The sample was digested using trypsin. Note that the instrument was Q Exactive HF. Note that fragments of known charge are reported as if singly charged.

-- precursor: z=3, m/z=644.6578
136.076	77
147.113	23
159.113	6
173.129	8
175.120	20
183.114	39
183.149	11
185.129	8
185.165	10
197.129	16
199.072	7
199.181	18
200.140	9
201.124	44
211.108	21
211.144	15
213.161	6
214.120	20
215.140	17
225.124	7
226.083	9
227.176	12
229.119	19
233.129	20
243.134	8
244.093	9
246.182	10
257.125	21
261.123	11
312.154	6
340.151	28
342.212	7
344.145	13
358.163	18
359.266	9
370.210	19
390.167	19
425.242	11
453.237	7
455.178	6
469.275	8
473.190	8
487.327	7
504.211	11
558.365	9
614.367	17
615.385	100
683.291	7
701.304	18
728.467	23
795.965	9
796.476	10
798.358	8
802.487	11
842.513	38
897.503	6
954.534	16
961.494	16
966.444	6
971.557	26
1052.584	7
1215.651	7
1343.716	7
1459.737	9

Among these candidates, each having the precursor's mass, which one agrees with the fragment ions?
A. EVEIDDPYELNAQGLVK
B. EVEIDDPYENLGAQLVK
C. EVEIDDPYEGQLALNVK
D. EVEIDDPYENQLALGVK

Option: B; peptide: EVEIDDPYENLGAQLVK. Matched b and y fragment ions: 10 for A, 13 for B, 8 for C and 10 for D.

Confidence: 99%
Ions assigned:
- imm(Y), 136.076
- y1, 147.113
- int(LV-CO), 185.165
- a2, 201.124
- b2-H2O, 211.108
- int(LV), 213.161
- int(EI-CO), 215.140
- int(EI-H2O), 225.124
- int(EN-H2O), 226.083
- b2, 229.119
- int(PY-CO), 233.129
- int(EI), 243.134
- int(EN), 244.093
- y2, 246.182
- int(GAQ), 257.125
- int(PY), 261.123
- b3-H2O, 340.151
- int(IDD), 344.145
- b3, 358.163
- y3, 359.266
- int(LGAQ), 370.210
- int(PYE), 390.167
- b4-H2O, 453.237
- int(EIDD), 473.190
- y4, 487.327
- int(PYEN), 504.211
- y5, 558.365
- y6, 615.385
- b6-H2O, 683.291
- b6, 701.304
- y7, 728.467
- b7, 798.358
- y8, 842.513
- y9-NH3, 954.534
- y9, 971.557